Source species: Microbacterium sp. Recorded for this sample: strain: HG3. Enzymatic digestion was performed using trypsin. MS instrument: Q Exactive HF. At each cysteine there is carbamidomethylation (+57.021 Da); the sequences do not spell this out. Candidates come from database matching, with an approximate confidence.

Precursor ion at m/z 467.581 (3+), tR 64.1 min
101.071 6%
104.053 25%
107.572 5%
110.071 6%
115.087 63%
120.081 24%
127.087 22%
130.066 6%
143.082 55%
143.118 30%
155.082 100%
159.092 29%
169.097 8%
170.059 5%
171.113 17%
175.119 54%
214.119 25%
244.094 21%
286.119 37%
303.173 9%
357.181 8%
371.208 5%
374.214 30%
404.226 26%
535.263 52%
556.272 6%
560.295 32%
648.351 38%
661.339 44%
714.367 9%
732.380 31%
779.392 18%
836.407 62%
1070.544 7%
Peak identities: 175.12: y1 +R, 303.17: y2 +Q, 374.21: y3 +A, 560.30: y4 +W, 661.34: y5 +T, 732.38: y6 +A, 143.08: b2 +AA, 214.12: b3 +A, 556.27: b6 +VDQ, 714.37: y6-H2O, 1070.54: y9-H2O, 115.09: a2, 143.12: internal AV-CO, 171.11: internal AV, 244.09: internal DQ, 101.07: imm Q, 159.09: imm W
First choice: AAAVDQLATWAQR (prob. 0.99)
Formula: C61H97N19O19
Monoisotopic mass: 1399.7208 Da
Intensity explained: 51%
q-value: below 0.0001